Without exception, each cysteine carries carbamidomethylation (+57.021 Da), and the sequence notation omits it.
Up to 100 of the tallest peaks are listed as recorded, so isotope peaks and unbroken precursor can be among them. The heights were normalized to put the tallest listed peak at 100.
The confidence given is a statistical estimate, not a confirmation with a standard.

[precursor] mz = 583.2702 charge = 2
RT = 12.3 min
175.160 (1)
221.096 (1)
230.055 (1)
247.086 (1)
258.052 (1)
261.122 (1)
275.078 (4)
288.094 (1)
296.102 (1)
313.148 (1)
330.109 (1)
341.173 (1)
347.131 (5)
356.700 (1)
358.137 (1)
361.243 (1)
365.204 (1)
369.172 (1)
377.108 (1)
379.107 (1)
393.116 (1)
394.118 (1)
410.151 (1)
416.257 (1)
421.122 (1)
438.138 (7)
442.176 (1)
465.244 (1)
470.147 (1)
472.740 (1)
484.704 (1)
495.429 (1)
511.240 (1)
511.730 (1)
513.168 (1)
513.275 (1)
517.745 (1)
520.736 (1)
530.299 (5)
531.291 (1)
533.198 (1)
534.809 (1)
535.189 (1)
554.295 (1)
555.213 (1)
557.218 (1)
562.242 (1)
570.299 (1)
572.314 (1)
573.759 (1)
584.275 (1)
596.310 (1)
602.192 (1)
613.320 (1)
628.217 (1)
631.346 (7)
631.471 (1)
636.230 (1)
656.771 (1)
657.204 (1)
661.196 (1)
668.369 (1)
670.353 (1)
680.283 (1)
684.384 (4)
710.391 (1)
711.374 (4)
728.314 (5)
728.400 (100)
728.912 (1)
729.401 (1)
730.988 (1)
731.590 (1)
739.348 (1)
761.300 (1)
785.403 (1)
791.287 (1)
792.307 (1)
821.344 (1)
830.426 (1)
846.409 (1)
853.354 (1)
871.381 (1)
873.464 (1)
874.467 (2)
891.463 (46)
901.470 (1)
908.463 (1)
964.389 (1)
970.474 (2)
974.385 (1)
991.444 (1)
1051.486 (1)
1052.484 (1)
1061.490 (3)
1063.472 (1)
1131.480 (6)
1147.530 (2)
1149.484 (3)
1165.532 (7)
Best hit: NCYPTNGIAR - secure, 99%
Modified residues: only the fixed ones
Calculated monoisotopic mass: 1164.5346 Da
Error: -7.5 ppm
Backbone bonds with an ion: 6 of 9
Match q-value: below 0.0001
Organism: Periconia digitata
Fragment annotation:
416.26: y4
530.30: y5 +N
631.35: y6 +T
728.40: y7 +P
891.46: y8 +Y
1051.49: y9 +C
275.08: b2 +NC
438.14: b3 +Y
535.19: b4 +P
636.23: b5 +T
513.28: y5-NH3
710.39: y7-H2O
711.37: y7-NH3
873.46: y8-H2O
258.05: b2-NH3
974.39: b9-NH3
247.09: a2
410.15: a3
1165.53: precursor
261.12: int(YP)
313.15: int(PTN)
729.40: y7 isotope
1052.48: y9 isotope

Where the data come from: Species: Periconia digitata. The sample: strain: Y3 (CNCM I-4278); material: mycelium. The proteins were cleaved with trypsin. Data were collected on timsTOF Pro.